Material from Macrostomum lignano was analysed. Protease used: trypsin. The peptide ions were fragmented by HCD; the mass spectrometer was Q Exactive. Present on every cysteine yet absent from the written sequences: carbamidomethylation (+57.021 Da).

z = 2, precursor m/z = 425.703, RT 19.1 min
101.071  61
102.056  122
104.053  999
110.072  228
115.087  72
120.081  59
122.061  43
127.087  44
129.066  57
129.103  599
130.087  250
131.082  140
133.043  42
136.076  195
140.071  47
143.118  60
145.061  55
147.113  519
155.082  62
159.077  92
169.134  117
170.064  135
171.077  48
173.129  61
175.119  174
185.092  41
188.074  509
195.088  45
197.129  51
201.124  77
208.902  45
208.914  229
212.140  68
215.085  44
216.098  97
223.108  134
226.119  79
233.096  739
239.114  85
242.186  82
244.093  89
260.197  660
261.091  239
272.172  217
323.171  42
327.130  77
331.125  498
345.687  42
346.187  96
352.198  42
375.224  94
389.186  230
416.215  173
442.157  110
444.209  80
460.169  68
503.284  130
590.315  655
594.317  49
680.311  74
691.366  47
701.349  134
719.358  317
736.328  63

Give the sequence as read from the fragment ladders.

Precursor m/z 425.703 at 2+ works out to 849.391 Da neutral mass.

y series, read from the C-terminus, beginning at water plus a proton (19.018):
y1 147.113: +128.095 = K
y2 260.197: +113.084 = L/I
y3 375.224: +115.027 = D
y? 503.284: +128.060 = a gap that could be Q, or A + G
y? 590.315: +87.031 = S
y? 719.358: +129.043 = E
MH+ - last y ion: 131.04 = M

Partial sequence: MES[128.060 Da]DLK. L is written for L/I.

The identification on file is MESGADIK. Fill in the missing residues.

GA accounts for the 128.060 gap (calc. 128.059).
Its calculated mass is 849.390 Da, and the precursor gives 849.391.

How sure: near certain
Peak assignments: internal-GA-CO = 101.07, imm. E = 102.06, imm. M = 104.05, internal-GA = 129.07, y(1)-H2O = 129.10, y(1)-NH3 = 130.09, internal-SG = 145.06, y(1) = 147.11, internal-SGA = 216.10, a(2) = 233.10, y(2)-H2O = 242.19, internal-GAD = 244.09, y(2) = 260.20, b(2) = 261.09, internal-SGAD = 331.13, y(3) = 375.22, y(5) = 503.28, y(6) = 590.32, y(7)-H2O = 701.35, y(7) = 719.36